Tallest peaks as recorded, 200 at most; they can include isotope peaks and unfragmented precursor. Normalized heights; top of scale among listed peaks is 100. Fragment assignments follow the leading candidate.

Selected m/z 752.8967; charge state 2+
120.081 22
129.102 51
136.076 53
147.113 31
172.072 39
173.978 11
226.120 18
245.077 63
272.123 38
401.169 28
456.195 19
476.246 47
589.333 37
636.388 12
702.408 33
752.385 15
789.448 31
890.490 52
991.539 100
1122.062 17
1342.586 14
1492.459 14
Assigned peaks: 129.102 a2; 147.113 y1; 172.072 int. GN; 245.077 int. DE; 272.123 b3; 401.169 b4; 476.246 y5; 589.333 y6; 702.408 y7; 789.448 y8; 890.490 y9; 991.539 y10
ID: GVDELTTSLIGNGTK
Probability: 99%
Not ruled out: -
Chemical formula: C63H109N17O25 | Theoretical neutral mass: 1503.7781 Da | Error: +0.5 ppm | Matched intensity: 74% | Backbone bonds with an ion: 9 of 14 | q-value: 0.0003 | Organism: Flavobacterium johnsoniae | Order not fixed by the main ion series: G1-D3, G11-T14

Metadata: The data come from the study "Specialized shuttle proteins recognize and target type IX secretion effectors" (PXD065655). Sample from Flavobacterium johnsoniae. Sample details: strain: CJ1827 (streptomycin-resistant derivative of ATCC 17061); material: cell lysate; medium: Casitone Yeast Extract (CYE); extract: anti-GFP co-immunoprecipitation after DSSO cross-linking. Proteins were subjected to digestion with trypsin. Instrument used: Q Exactive Plus. Note that fragments of known charge are reported as if singly charged.